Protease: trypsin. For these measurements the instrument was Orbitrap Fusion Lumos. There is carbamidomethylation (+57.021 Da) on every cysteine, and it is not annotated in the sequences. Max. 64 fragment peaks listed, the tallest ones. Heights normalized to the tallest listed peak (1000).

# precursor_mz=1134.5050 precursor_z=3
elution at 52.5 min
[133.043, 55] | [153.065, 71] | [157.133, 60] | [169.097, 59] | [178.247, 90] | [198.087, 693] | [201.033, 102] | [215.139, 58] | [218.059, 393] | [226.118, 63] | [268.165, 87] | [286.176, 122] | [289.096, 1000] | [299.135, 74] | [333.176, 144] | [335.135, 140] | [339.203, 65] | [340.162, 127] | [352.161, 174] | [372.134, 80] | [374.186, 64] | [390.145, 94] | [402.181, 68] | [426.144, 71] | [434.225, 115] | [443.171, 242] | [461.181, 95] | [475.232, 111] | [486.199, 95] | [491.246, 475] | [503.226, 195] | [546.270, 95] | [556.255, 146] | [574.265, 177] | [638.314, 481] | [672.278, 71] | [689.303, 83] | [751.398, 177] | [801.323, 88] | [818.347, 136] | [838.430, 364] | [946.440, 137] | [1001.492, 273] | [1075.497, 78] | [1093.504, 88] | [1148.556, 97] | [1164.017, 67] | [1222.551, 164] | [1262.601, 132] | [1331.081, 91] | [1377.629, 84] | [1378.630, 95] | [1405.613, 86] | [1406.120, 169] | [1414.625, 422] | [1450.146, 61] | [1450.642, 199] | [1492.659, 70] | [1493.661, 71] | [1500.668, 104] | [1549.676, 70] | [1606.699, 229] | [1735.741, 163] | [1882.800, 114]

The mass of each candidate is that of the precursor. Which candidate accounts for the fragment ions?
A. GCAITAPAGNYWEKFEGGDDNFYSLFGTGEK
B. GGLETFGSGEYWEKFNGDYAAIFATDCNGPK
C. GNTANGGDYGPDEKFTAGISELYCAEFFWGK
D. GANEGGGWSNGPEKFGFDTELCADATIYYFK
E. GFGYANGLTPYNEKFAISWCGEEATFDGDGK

GCAITAPAGNYWEKFEGGDDNFYSLFGTGEK (A).

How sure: very strong
Peak annotations: 289.096 = b3, 638.314 = y6, 491.246 = y5, 1414.625 = y25^2+, 218.059 = b2, 838.430 = y8, 1001.492 = y9, 1606.699 = y15, 1450.642 = y26^2+ 13C, 503.226 = b5, 574.265 = b6, 751.398 = y7, 1406.120 = y25-NH3^2+, 1735.741 = y16, 556.255 = b6-H2O, 333.176 = y3, 335.135 = int GNY, 1262.601 = y11, 340.162 = int PAGN, 286.176 = int AIT, 434.225 = y4, 1882.800 = y17, 475.232 = a5, 1500.668 = y27^2+, 1148.556 = y10, 546.270 = a6, 1378.630 = y12 13C, 268.165 = int AIT-H2O, 1405.613 = y25-H2O^2+, 1377.629 = y12, 689.303 = int PAGNYW, 1493.661 = y13 13C, 1492.659 = y13, 1549.676 = y14, 402.181 = b4, 374.186 = a4, 226.118 = int PAG, 1450.146 = y26^2+, 169.097 = int AP, 215.139 = int IT, 133.043 = imm(C(cam))